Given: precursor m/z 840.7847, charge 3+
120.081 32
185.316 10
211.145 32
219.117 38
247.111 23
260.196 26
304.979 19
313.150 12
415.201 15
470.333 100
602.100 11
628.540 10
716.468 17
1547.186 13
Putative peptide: M[Oxidation]VSVIQNVPTNFDTDLFIPIIK
Confidence: 60%
Other contenders: something unlisted (40%)
Annotated peaks: y2 260.196, y4 470.333, b2 247.111, b4-H2O 415.201, a2 219.117, internal-IP 211.145, internal-PTN 313.150, imm. F 120.081

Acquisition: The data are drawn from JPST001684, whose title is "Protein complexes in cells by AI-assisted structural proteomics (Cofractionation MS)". Source organism: Bacillus subtilis subsp. subtilis str. 168. The sample: strain: 168. The proteins underwent trypsin digestion. The instrument was Q Exactive.